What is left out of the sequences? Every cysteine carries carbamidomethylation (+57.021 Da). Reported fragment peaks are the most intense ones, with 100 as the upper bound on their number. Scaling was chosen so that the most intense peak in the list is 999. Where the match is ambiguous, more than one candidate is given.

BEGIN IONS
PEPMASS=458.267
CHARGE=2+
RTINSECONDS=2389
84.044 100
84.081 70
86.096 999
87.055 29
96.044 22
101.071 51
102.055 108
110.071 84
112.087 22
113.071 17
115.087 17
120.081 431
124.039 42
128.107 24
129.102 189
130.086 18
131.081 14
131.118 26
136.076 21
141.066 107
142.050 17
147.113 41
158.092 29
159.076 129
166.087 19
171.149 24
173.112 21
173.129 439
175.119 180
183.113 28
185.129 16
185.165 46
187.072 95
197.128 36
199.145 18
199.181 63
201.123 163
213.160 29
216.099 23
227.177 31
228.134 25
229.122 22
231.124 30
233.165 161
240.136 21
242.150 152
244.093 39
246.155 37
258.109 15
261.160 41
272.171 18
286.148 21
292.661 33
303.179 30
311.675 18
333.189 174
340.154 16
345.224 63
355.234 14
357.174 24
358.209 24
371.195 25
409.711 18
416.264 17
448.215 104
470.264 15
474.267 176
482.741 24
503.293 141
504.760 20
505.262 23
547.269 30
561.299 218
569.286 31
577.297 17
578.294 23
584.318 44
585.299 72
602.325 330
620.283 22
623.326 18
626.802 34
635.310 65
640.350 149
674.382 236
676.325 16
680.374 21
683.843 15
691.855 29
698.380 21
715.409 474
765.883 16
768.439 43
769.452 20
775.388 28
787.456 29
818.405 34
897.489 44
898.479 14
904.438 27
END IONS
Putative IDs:
#1 GAILLDGTR	firm, 99%
Modified residues: none
Theoretical neutral mass: 914.5185 Da
Explained intensity: 30%
Bonds covered: 5 of 8
Stretches of unproven order: G1-I3, G7-T8
Marked peaks:
- y1, 175.12
- y3, 333.19
- y4, 448.22
- y5, 561.30
- y6, 674.38
- b3, 242.15
- b4, 355.23
- y1-NH3, 158.09
- y4-NH3 2+, 216.10
- y7-H2O, 769.45
- a2, 101.07
- L/I immonium, 86.10
- R-NH3 immonium, 112.09
Likely interfering peptide: GELFLNEEEKHSIQR (4+, m/z 457.99): b2 187.07, y2 303.18, y3 416.26, y4 503.29, y5 640.35, y7 897.49

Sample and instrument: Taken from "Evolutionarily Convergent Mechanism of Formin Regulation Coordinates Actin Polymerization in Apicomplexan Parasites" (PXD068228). Sample origin: Toxoplasma gondii ME49. Experimental condition: strain: ME49; extract: in-gel tryptic digest. Proteolytic enzyme: trypsin. Which instrument? Orbitrap Eclipse.